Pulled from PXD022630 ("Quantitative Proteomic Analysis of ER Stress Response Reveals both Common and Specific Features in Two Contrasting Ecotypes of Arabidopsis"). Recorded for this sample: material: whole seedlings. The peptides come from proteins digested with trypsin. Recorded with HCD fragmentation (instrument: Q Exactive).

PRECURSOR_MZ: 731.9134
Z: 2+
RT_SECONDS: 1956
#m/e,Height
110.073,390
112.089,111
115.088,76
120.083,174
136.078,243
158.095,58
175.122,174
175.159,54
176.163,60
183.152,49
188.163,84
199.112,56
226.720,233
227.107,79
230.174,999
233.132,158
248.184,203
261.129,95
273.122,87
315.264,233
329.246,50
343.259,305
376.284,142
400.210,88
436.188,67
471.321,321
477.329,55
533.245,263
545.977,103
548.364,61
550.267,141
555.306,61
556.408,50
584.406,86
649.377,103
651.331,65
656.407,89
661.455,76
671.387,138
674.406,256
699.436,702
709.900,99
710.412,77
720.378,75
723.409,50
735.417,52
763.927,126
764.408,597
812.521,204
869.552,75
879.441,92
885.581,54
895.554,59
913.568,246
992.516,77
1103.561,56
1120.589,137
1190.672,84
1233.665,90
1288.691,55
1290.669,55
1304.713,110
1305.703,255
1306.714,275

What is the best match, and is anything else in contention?
#1 (tmt)-LQIDLTPYRD - 99%

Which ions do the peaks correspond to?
{"imm R-NH3": 112.09, "imm Y": 136.08, "int. TP": 199.11, "intact tag": 230.17, "int. PY-CO": 233.13, "int. PY": 261.13, "y2-NH3+": 273.12, "a1+": 315.26, "b1+": 343.26, "y3-NH3+": 436.19, "b2+": 471.32, "y4-NH3+": 533.25, "y4+": 550.27, "a3+": 556.41, "b3+": 584.41, "y5+": 651.33, "b9-H2O++": 656.41, "b4+": 699.44, "p-NH3++": 723.41, "y6+": 764.41, "b5+": 812.52, "y7+": 879.44, "a6+": 885.58, "b6-H2O+": 895.55, "b6+": 913.57, "y8+": 992.52, "y9-NH3+": 1103.56, "y9+": 1120.59}

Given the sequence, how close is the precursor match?
That is an error of +6.3 ppm, since the calculated m/z is 731.9088.

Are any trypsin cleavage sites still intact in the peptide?
The sequence shows 1: after R9.